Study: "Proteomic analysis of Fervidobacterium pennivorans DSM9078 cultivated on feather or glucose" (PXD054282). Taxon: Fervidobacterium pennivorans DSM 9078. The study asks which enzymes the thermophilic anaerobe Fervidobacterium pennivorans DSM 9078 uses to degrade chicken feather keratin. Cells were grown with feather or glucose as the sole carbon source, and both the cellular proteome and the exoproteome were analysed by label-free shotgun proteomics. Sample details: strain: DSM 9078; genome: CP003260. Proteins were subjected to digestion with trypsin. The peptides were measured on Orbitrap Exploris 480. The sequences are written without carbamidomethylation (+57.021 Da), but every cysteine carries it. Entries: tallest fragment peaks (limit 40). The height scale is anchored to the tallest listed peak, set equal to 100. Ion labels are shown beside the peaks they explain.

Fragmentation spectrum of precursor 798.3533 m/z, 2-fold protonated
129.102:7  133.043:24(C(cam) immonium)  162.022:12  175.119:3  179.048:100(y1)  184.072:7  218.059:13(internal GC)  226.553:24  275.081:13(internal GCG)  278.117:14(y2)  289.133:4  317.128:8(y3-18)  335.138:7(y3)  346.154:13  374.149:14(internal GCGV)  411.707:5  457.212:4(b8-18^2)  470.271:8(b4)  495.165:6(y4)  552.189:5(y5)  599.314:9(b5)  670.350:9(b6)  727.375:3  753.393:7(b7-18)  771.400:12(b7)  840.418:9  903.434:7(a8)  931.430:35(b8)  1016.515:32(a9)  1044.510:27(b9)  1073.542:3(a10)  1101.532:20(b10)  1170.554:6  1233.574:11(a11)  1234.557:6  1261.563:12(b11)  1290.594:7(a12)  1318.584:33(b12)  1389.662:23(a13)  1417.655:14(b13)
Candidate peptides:
1. VRVDEATCIGCGVC (99%)
Error: +1.2 ppm | Intensity explained: 83% | Cleavages seen: 10 of 13 | Neutral mass: 1594.692 Da | Peptide ends: one end was not made by the enzyme